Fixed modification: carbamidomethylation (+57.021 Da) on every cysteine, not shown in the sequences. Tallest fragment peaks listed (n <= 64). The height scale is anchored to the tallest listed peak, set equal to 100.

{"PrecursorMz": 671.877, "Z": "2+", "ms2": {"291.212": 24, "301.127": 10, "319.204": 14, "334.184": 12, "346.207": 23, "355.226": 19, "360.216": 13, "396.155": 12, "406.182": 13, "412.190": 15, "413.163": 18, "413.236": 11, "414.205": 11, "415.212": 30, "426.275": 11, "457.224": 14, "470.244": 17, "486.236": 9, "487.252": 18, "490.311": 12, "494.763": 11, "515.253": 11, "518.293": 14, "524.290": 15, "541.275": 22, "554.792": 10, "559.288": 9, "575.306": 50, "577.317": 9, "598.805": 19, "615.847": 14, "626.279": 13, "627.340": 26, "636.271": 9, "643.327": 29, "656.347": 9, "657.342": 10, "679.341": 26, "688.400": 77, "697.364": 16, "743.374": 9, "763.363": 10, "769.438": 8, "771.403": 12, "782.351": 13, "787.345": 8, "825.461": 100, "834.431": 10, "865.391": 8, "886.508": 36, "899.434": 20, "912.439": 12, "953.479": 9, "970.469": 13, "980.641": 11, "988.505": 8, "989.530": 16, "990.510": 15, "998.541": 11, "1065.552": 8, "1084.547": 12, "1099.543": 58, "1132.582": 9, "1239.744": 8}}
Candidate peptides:
* LIQYHLTQQAK [0.98]
Modifications: none; Chemical formula: C61H99N17O17; Monoisotopic mass: 1341.7405 Da; Explained intensity: 32%; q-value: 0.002; Cleavage: one end was not made by the enzyme; Stretches of unproven order: L1-Q3, T7-Q8, Q9-K11
Peak assignments: y(3) at 346.207 | y(5) at 575.306 | y(6) at 688.400 | y(7) at 825.461 | y(7)^2 at 413.236 | y(8) at 988.505 | y(8)^2 at 494.763 | b(4) at 518.293 | y(9)-NH3 at 1099.543 | b(9)-NH3^2 at 554.792

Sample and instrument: The sample was prepared from Mus musculus. Sample details: material: sperm from caudal epididymis; time: 8 weeks old; multiplexed genotypes: Tmem232 knockout and wild type. Enzyme used for proteolysis: trypsin. The measurements were made on timsTOF Pro. The software merged each recognised isotope cluster into one peak at charge 1.